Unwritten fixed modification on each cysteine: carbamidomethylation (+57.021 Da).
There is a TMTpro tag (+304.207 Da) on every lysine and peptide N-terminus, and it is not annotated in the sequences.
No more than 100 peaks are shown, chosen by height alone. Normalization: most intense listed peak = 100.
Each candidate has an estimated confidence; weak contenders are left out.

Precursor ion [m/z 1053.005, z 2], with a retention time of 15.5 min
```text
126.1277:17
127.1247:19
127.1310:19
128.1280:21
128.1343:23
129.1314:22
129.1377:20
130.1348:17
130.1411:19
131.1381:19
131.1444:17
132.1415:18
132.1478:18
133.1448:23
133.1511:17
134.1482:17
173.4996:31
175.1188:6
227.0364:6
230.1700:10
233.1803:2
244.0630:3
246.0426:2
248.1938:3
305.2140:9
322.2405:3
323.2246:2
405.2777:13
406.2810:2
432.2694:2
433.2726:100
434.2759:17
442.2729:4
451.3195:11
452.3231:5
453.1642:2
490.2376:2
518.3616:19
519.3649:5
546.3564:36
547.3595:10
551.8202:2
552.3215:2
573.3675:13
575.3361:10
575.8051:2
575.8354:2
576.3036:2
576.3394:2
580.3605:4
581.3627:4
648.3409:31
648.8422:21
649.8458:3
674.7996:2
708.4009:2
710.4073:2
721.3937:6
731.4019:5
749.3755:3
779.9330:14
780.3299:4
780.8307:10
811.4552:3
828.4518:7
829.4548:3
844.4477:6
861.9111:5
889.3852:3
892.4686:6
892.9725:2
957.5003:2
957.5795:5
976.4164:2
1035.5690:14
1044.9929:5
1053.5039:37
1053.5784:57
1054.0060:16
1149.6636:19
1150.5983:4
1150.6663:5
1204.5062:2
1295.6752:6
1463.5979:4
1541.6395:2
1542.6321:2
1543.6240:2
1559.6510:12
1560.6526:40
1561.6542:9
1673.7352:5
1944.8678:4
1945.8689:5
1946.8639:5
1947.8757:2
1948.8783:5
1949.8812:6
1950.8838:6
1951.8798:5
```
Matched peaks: 175.1188: y1 +R | 490.2376: y6 | 889.3852: y13 | 976.4164: y14 +S | 1204.5062: y18 | 1559.6510: y23 | 780.3299: y23 2+ | 433.2726: b1 +Q | 546.3564: b2 +I | 1541.6395: y23-H2O | 405.2777: a1 | 518.3616: a2 | 305.2140: tag ion | 126.1277: reporter | 127.1247: reporter | 127.1310: reporter | 128.1280: reporter | 128.1343: reporter | 129.1314: reporter | 129.1377: reporter | 130.1348: reporter | 130.1411: reporter | 131.1381: reporter | 131.1444: reporter | 132.1415: reporter | 132.1478: reporter | 133.1448: reporter | 133.1511: reporter | 134.1482: reporter | 406.2810: a1 13C | 434.2759: b1 13C | 519.3649: a2 13C | 547.3595: b2 13C | 1542.6321: y23-H2O 13C | 1543.6240: y23-H2O 13C2
Candidates:
- QIPGGGSGGGGSGGGGGGGGSGGGR [highly likely, 90%]
Modified residues: only the fixed ones; Formula: C75[13C]7H134N30[15N]2O33; Calculated mass: 2103.9967 Da; Bonds covered: 7 of 24; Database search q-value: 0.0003; Protein match: Signal recognition particle subunit SRP68 (Srp68, A0A8I6G2B2); Protein positions: 74-98; Taxon: Rattus norvegicus; Precursor neutral mass: 2103.995 Da; Order taken from the database: P3-S7, G20-G24

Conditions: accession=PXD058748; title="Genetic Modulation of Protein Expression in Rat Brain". The sample originates from Rattus norvegicus. Digestion of the proteins employed trypsin. The measurements used Orbitrap Fusion as the mass spectrometer and HCD for fragmentation.